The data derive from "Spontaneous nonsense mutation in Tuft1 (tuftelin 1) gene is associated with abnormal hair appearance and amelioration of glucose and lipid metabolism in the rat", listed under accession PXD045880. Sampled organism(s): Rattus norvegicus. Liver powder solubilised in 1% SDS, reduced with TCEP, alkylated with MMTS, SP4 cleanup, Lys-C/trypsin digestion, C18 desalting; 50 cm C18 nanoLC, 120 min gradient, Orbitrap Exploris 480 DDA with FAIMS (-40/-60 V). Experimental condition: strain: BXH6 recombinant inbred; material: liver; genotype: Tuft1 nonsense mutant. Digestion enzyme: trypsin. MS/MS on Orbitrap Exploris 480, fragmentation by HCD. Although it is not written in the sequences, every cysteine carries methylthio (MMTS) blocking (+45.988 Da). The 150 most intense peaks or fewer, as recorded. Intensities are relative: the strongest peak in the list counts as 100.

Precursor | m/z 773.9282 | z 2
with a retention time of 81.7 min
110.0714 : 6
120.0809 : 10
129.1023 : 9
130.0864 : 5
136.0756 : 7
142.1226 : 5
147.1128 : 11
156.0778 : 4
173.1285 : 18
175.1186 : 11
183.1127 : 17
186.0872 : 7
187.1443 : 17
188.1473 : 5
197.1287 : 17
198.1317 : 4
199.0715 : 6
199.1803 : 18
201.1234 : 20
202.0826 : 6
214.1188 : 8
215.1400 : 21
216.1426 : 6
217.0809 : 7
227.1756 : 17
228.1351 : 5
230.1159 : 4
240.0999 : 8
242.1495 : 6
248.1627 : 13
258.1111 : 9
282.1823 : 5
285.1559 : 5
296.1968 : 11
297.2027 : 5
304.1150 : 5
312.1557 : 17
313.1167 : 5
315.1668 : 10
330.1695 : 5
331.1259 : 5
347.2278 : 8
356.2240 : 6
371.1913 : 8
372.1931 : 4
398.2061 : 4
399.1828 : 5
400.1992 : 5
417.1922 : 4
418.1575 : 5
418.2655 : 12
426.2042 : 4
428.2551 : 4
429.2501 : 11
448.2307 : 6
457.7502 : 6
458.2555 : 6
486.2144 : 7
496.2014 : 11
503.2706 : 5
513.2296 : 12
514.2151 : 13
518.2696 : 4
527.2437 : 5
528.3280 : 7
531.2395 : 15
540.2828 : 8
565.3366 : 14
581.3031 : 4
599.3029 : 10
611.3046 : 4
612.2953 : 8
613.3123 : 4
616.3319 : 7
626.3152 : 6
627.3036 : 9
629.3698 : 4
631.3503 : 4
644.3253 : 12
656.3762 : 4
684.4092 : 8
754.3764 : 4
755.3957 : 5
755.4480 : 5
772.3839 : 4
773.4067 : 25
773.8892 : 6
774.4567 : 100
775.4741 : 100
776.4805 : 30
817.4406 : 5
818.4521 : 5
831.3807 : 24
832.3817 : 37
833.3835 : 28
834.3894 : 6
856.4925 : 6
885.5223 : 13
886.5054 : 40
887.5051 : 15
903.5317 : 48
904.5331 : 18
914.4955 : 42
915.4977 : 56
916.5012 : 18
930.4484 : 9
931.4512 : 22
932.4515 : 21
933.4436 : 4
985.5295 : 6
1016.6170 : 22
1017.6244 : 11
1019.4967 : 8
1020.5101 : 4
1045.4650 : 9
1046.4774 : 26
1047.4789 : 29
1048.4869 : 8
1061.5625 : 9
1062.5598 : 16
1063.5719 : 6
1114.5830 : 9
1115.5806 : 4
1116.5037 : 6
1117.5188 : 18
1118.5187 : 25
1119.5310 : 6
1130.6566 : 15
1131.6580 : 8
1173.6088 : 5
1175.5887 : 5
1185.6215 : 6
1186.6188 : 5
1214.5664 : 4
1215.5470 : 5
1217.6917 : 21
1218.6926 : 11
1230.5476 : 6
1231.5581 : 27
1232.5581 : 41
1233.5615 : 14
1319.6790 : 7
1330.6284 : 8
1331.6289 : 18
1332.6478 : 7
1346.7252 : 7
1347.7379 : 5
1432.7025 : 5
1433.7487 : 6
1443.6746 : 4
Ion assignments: [(120.0809, "imm. F"), (129.1023, "y1-H2O"), (130.0864, "y1-NH3"), (147.1128, "y1"), (173.1285, "a2"), (183.1127, "b2-H2O"), (201.1234, "b2"), (248.1627, "y2"), (304.1150, "internal SES"), (312.1557, "b3-H2O"), (313.1167, "internal ESN-H2O"), (315.1668, "internal SNI"), (330.1695, "b3"), (331.1259, "internal ESN"), (347.2278, "y3"), (399.1828, "b4-H2O"), (417.1922, "b4"), (418.1575, "internal SESN"), (418.2655, "y4"), (429.2501, "internal PIFA"), (513.2296, "b5-H2O"), (514.2151, "b5-NH3"), (531.2395, "b5"), (565.3366, "y5"), (616.3319, "a6"), (626.3152, "b6-H2O"), (627.3036, "b6-NH3"), (629.3698, "internal PIFAVT"), (644.3253, "b6"), (754.3764, "b7-H2O"), (885.5223, "y8-H2O"), (886.5054, "y8-NH3"), (887.5051, "y8-NH3 M+1"), (903.5317, "y8"), (904.5331, "y8 M+1"), (1016.6170, "y9"), (1017.6244, "y9 M+1"), (1130.6566, "y10"), (1131.6580, "y10 M+1"), (1217.6917, "y11"), (1218.6926, "y11 M+1"), (1346.7252, "y12"), (1347.7379, "y12 M+1"), (1433.7487, "y13")]
Potential peptides:
- LSESNIQPIFAVTK 99%
Formula: C70H115N17O22 | Backbone bonds with an ion: 11 of 13 | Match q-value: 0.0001 | Organism: Rattus norvegicus | Observed mass: 1545.842 Da | Order not shown by the fragments: Q7-I9
Another precursor seems to contribute: LTVNADVGYYSWR, 2+, precursor 772.38. Ions: y1 175.1186, b2 215.1400, y3 448.2307, y6 831.3807, y7 930.4484, y9 1116.5037, y10 1230.5476